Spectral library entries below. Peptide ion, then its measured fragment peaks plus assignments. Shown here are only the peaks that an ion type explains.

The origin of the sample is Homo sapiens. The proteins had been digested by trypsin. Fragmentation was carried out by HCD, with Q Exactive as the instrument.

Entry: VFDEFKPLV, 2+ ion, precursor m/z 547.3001
118.0868 5 y(1)
120.0814 80 Imm-F
183.1496 6 int(PL-CO)
211.1445 11 int(PL)
219.1503 100 a(2)
245.0784 9 int(DE)
247.1452 23 b(2)
263.1021 6 int(FD)
276.1720 11 int(FK)
328.2247 20 y(3)
392.1453 24 int(FDE)
405.2166 7 int(EFK)
456.3173 7 y(4)
732.4238 6 y(6)
847.4561 62 y(7)
994.5120 21 y(8)
Conf.: 99%

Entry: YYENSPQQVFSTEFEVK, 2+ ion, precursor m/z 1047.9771
120.0798 10 Imm-F
129.1011 5 y(1)-H2O
130.0847 10 y(1)-NH3
136.0743 28 Imm-Y
147.1113 19 y(1)
202.0804 9 int(NS)
226.1163 9 int(PQ)
244.0904 5 int(EN)
246.1797 23 y(2)
293.1096 5 int(YE)
299.1363 51 a(2)
327.1315 33 b(2)
354.1733 12 int(PQQ)
375.2198 11 y(3)
407.1551 7 int(YEN)
456.1717 18 b(3)
522.2866 19 y(4)
629.2486 5 a(5)
639.2345 5 b(5)-H2O
640.2249 12 b(5)-NH3
651.3282 5 y(5)
657.2462 27 b(5)
719.8559 31 y(12) 2+
839.4100 35 y(7)
986.4729 84 y(8)
1038.9755 11 p-H2O 2+
1039.4666 21 p-NH3 2+
1085.5426 35 y(9)
1092.4442 13 b(9)-NH3
1109.4678 15 b(9)
1213.6049 20 y(10)
1341.6447 5 y(11)
1438.7089 100 y(12)
1525.7532 20 y(13)
Conf.: 99%

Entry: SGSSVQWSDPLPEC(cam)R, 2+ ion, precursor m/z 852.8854
175.1191 9 y(1)
187.1079 4 int(SV)
228.1342 5 int(VQ)
232.0927 7 b(3)
301.1148 16 b(4)-H2O
315.1670 4 int(SVQ)
319.1249 6 b(4)
335.1495 14 y(2)
390.1974 9 a(5)
400.1825 29 b(5)-H2O
418.1921 13 b(5)
517.2039 6 int(QWSD)
528.2419 13 b(6)-H2O
546.2524 12 b(6)
561.2452 90 y(4)
657.2997 4 y(5)-NH3
714.3223 8 b(7)-H2O
732.3337 12 b(7)
771.3814 100 y(6)
886.4094 20 y(7)
934.3910 9 b(9)
973.4409 52 y(8)
1126.5116 4 b(11)-H2O
1144.5220 13 b(11)
1159.5214 63 y(9)
1270.5631 13 y(10)-NH3
1287.5787 39 y(10)
Conf.: 99%

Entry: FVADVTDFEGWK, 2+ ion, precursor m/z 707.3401
120.0815 64 Imm-F
129.1031 8 y(1)-H2O
147.1136 7 y(1)
159.0782 3 int(AD-CO)
159.0918 4 Imm-W
187.0724 4 int(AD)
219.1503 100 a(2)
247.1447 37 b(2)
318.1832 4 b(3)
390.2125 5 y(3)
433.2066 6 b(4)
781.3608 5 y(6)
882.3955 20 y(7)
1096.4961 14 y(9)
1167.5404 60 y(10)
Conf.: 98%